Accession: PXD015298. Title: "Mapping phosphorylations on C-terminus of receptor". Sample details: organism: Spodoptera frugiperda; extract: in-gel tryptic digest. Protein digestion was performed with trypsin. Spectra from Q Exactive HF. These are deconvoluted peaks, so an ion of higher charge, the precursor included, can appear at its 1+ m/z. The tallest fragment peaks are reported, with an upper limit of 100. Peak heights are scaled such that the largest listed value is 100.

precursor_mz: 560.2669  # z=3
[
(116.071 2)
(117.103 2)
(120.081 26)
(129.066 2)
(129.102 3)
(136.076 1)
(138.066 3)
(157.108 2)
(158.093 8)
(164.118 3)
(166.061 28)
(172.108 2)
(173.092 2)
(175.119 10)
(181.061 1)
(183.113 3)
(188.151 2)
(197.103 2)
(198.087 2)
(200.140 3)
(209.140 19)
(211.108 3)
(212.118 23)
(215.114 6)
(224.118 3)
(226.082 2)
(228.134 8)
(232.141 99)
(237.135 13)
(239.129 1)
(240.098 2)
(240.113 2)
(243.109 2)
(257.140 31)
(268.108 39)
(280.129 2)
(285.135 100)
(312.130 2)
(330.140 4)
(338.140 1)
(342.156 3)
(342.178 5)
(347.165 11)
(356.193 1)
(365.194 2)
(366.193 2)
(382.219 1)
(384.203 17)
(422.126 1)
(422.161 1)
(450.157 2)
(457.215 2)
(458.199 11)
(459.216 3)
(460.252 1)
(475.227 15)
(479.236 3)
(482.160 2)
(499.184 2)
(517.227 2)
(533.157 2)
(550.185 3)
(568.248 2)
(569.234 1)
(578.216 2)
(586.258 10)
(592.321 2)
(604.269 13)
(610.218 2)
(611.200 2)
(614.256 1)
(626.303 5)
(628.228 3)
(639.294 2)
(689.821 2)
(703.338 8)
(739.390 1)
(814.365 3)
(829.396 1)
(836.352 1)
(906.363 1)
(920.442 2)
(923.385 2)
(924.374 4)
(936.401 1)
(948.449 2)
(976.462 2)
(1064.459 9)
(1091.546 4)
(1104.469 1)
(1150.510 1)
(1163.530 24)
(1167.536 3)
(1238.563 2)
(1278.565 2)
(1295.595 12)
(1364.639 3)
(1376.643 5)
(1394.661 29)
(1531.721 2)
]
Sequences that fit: no peptide assigned
Neutral mass: 1677.779 Da